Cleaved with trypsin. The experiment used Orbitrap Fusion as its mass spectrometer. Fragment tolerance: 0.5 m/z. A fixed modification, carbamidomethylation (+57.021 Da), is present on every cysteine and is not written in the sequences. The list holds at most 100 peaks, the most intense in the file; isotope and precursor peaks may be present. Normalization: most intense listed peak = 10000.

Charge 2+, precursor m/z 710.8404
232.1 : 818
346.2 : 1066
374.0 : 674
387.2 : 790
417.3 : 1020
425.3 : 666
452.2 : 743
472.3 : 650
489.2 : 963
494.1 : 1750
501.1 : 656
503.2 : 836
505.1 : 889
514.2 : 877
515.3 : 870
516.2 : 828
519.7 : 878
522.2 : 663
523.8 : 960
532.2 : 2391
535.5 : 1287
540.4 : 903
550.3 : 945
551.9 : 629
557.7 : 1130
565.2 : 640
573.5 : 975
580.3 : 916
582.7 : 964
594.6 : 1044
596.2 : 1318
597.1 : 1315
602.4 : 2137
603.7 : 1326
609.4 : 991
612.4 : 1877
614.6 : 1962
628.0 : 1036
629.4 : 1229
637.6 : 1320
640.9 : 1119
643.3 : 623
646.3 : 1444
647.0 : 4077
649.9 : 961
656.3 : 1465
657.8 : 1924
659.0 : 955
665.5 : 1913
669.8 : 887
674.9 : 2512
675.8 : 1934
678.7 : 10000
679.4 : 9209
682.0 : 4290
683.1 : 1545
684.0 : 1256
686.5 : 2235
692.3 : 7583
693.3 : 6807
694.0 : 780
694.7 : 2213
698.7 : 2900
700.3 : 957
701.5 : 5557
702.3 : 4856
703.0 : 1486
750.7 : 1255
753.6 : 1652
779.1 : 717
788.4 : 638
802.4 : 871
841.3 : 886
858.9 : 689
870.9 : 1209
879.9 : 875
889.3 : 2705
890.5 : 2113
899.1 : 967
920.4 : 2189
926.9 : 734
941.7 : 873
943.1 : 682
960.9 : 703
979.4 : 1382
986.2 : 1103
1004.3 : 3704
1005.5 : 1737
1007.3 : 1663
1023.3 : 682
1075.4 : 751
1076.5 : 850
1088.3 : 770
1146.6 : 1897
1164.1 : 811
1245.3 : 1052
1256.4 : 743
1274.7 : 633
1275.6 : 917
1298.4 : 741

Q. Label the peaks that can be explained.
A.
346.2,y3
417.3,y4
514.2,y5-H2O
532.2,y5
646.3,y11^2+
701.5,precursor-H2O^2+
889.3,b7
1004.3,b8
1005.5,b8 iso1
1075.4,b9
1146.6,b10
1256.4,b11-H2O

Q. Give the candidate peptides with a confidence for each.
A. ERIEM[Oxidation]VDDAAQK (0.99)

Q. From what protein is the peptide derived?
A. Bet v I/Major latex protein domain-containing protein (KP509_01G126000, A0A8T2VKQ7), residues 69 to 80.

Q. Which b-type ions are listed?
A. b7, b8, b9 and b10.

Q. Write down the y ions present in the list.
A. y3, y4, y5 and y11.